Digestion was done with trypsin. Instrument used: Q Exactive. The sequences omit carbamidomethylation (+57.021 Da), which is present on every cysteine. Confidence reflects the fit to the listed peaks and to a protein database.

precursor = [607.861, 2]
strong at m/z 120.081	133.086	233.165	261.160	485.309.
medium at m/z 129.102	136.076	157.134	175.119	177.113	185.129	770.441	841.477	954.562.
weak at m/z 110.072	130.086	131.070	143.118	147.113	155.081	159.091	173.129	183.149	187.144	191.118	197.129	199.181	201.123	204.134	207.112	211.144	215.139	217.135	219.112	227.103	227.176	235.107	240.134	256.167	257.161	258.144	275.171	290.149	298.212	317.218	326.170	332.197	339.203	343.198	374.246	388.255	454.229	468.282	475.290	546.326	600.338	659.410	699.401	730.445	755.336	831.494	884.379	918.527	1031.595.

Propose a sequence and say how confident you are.
FLLAAVDPLQK (0.99)

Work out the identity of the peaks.
120.08 is Imm-F; 129.10 is y1-H2O; 130.09 is y1-NH3; 147.11 is y1; 157.13 is internal LA-CO; 183.15 is internal PL-CO; 185.13 is internal LA; 199.18 is internal LL-CO; 211.14 is internal PL; 227.18 is internal LL; 233.17 is a2; 256.17 is internal LAA; 257.16 is y2-H2O; 258.14 is y2-NH3; 261.16 is b2; 275.17 is y2; 298.21 is internal LLA; 326.17 is internal DPL; 339.20 is internal PLQ; 374.25 is b3; 388.26 is y3; 454.23 is internal DPLQ; 468.28 is y4-NH3; 485.31 is y4; 600.34 is y5; 699.40 is y6; 770.44 is y7; 841.48 is y8; 954.56 is y9